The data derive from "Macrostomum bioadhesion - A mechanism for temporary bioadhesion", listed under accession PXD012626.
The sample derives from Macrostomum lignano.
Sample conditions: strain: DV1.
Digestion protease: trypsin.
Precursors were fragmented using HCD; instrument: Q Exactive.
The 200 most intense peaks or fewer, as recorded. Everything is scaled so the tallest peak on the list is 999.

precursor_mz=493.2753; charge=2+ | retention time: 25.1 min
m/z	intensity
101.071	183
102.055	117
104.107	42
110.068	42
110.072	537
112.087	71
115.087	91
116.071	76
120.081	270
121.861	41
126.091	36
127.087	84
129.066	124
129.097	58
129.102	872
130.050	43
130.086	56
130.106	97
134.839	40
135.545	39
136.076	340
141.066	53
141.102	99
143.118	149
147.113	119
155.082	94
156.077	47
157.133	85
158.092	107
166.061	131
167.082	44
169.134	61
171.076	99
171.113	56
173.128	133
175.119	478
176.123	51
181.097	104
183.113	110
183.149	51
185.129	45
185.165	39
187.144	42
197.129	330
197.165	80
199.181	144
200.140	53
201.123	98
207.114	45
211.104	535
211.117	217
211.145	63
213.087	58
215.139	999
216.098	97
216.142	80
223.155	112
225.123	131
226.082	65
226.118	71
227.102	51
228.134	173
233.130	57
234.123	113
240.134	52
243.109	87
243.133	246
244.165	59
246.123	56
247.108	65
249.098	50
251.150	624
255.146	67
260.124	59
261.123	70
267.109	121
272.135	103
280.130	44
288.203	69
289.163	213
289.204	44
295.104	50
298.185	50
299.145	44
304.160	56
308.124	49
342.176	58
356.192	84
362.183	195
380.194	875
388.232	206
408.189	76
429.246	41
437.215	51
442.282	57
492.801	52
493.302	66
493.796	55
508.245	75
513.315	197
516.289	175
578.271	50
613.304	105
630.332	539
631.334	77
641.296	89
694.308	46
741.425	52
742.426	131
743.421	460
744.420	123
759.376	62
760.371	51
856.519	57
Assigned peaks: 175.119 y1+ +R, 289.163 y2+ +N, 388.232 y3+ +V, 516.289 y4+ +Q, 630.332 y5+ +N, 743.421 y6+ +L, 243.133 b2+ +EL, 158.092 y1-NH3+, 272.135 y2-NH3+, 613.304 y5-NH3+, 225.123 b2-H2O+, 102.055 a1+, 215.139 a2+, 342.176 int. NQV, 356.192 int. LNQ, 101.071 imm. Q, 112.087 imm. R-NH3, 176.123 y1+ isotope, 216.142 a2+ isotope, 631.334 y5+ isotope, 744.420 y6+ isotope
Peptide candidates:
* ELLNQVNR [confident]
Chemical formula: C41H72N14O14; Calculated monoisotopic mass: 984.5352 Da; Mass error: +0.8 ppm; Explained intensity: 30%; Backbone bonds with an ion: 6 of 7; Observed mass: 984.536 Da